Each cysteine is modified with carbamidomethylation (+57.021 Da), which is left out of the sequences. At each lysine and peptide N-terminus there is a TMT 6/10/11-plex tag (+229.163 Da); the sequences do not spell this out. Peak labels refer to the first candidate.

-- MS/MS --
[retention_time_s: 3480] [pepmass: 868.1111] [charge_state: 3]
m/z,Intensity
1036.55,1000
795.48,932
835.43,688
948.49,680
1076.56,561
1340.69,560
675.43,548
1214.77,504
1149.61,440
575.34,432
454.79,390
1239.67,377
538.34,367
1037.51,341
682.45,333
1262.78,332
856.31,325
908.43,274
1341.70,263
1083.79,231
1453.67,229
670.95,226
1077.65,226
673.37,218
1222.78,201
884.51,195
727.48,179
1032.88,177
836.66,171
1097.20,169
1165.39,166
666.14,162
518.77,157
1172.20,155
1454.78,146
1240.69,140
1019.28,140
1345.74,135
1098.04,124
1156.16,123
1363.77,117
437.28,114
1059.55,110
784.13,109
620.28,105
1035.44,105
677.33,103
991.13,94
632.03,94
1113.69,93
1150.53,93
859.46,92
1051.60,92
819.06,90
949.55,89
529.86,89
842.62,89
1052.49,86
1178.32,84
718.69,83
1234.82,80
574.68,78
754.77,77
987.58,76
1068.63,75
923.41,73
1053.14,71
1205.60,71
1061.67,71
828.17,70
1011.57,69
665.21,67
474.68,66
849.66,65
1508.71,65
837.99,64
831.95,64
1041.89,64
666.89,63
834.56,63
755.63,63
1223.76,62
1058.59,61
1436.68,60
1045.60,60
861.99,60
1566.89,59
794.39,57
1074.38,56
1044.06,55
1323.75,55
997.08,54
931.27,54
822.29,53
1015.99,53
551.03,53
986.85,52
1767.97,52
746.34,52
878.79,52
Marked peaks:
437.28 → y3
454.79 → b6(2+)
474.68 → y7(2+)
518.77 → b7(2+)
538.34 → y4
575.34 → b8(2+)
620.28 → y9(2+)
632.03 → b9(2+)
670.95 → y10(2+)
673.37 → b10-H2O(2+)
675.43 → y5
682.45 → b10(2+)
727.48 → y11(2+)
784.13 → y12(2+)
795.48 → b5
819.06 → b12-H2O(2+)
828.17 → b12(2+)
835.43 → y6
884.51 → b13(2+)
908.43 → b6
948.49 → y7
949.55 → y7 isotope
1032.88 → b15(2+)
1036.55 → b7
1037.51 → b7 isotope
1058.59 → y8-H2O
1059.55 → y8-NH3
1076.56 → y8
1077.65 → y8 isotope
1083.79 → b16(2+)
1113.69 → y18(2+)
1149.61 → b8
1150.53 → b8 isotope
1156.16 → b17-H2O(2+)
1165.39 → b17(2+)
1205.60 → b18-H2O(2+)
1214.77 → b18(2+)
1239.67 → y9
1240.69 → y9 isotope
1262.78 → b9
1340.69 → y10
1341.70 → y10 isotope
1345.74 → b10-H2O
1363.77 → b10
1453.67 → y11
1454.78 → y11 isotope
1566.89 → y12
1767.97 → b13
Candidates:
1. FSSDELQILTYQLCHTYVR - confident, 99%
Formula: C114[13C]4H181N28[15N]O35S
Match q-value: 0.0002
Protein: Protein argonaute-2 (AGO2, Q9UKV8)
Protein positions: 774-792
Species: Homo sapiens
Observed mass: 2601.311 Da

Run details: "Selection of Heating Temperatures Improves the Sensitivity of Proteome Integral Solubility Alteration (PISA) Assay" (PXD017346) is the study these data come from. Taxon: Homo sapiens. Recorded for this sample: material: cell line lysate. The protein sample was treated with trypsin for digestion. The fragmentation method was CID, and the measurements were made on Orbitrap Fusion. Low-resolution MS/MS; allow 0.5 m/z on fragment masses.